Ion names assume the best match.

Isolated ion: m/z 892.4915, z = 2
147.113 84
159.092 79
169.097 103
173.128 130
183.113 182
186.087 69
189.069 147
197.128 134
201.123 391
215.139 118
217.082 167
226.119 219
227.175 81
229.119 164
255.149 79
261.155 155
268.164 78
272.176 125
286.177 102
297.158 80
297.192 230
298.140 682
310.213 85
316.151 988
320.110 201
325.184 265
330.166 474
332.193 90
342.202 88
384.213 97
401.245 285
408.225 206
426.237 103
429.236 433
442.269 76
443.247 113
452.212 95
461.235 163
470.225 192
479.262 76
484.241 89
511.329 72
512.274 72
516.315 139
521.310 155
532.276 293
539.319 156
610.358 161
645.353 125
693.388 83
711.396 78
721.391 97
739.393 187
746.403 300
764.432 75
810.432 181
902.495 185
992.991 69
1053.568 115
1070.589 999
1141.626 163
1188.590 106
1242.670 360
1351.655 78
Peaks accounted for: 147.11 is y1, 169.10 is int. AP, 173.13 is a2, 183.11 is b2-H2O, 186.09 is int. AN, 197.13 is int. IT-H2O, 201.12 is b2, 215.14 is int. IT, 217.08 is int. TD, 226.12 is int. PAG, 227.18 is int. LI, 229.12 is int. DL, 261.16 is y2, 268.16 is int. ITA-H2O, 286.18 is int. ITA, 297.16 is int. APAG, 298.14 is b3-H2O, 316.15 is b3, 325.18 is int. PAGV, 330.17 is int. TDL, 332.19 is y3, 342.20 is int. DLI, 426.24 is int. PAGVT, 429.24 is b4, 443.25 is int. TDLI, 461.24 is y4, 532.28 is y5, 539.32 is int. PAGVTL, 645.35 is y6, 746.40 is y7, 902.50 is y9, 1053.57 is y11-NH3, 1070.59 is y11, 1141.63 is y12, 1242.67 is y13
Suggested sequence: VTDLITAPAGVTLAEANK
Estimated probability: 99%
Mods: none
Calculated mass: 1782.9727 Da
Precursor error: -2.4 ppm
Explained intensity: 70%
Bonds covered: 14 of 17
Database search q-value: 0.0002
Observed mass: 1782.968 Da
Termini: one end was not made by the enzyme

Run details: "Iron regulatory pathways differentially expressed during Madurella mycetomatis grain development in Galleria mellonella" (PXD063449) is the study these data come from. In terms of species, the sample is from Madurella mycetomatis. The sample: strain: MM55; material: mycelia; treatment: iron limitation; time: 7 days; medium: iron-deplete yeast nitrogen base with glucose and glutamine, pH 6.5; extract: SDS lysate, FASP tryptic digest. Cleavage enzyme: trypsin. Acquisition details: instrument Q Exactive, fragmentation HCD.